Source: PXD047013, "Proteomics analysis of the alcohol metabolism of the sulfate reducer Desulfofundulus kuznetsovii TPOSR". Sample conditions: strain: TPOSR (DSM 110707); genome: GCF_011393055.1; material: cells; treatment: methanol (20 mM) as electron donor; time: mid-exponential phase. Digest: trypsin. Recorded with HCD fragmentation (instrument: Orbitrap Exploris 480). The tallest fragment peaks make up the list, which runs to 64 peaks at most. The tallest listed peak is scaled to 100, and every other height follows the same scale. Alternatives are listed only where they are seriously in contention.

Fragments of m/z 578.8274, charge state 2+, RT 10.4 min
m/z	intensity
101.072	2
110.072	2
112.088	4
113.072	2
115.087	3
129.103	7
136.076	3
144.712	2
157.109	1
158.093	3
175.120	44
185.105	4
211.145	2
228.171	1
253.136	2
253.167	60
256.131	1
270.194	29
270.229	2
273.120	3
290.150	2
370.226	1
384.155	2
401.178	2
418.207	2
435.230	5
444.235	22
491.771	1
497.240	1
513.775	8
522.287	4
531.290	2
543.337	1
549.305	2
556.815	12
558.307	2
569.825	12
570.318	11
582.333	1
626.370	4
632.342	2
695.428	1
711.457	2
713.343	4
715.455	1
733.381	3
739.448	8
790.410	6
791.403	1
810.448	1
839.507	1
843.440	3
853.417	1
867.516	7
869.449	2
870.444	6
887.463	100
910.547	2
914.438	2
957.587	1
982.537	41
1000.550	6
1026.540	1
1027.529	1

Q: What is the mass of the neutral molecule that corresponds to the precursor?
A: First m/z − 1.00728, then × 2: 1155.640 Da.

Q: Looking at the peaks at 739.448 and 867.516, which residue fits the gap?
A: A difference of 128.068 is observed; it matches glutamine (Q), residue mass 128.059.

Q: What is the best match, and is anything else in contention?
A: LRPGTTLQDR
Posterior probability: 99%
Runners-up: none

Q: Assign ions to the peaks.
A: y1 = 175.120, y2 = 290.150, y3 = 418.207, y4 = 531.290, y5 = 632.342, y6 = 733.381, y7 = 790.410, y8 = 887.463, y8++ = 444.235, y9++ = 522.287, b2 = 270.194, b6 = 626.370, b7 = 739.448, b7++ = 370.226, b8 = 867.516, b9 = 982.537, b9++ = 491.771, y1-H2O = 157.109, y1-NH3 = 158.093, y2-NH3 = 273.120, y3-NH3 = 401.178, y8-H2O = 869.449, y8-NH3 = 870.444, y8-H2O++ = 435.230, y9-NH3 = 1026.540, y9-NH3++ = 513.775, b2-NH3 = 253.167, a7 = 711.457, precursor-H2O++ = 569.825, precursor-NH3++ = 570.318, internal PGT = 256.131, imm. Q = 101.072, imm. R-NH3 = 112.088

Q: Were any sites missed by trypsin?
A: No.

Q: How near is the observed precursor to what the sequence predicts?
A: The mass error is +3.7 ppm, as the calculated m/z is 578.8253.

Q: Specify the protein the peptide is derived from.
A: Iron-only hydrogenase maturation protein HydE (SAMN02745219_01260, A0A1M6ENJ0, Desulfofundulus thermosubterraneus), residues 175 to 184.

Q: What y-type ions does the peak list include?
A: y1, y2, y3, y4, y5, y6, y7, y8 and y9.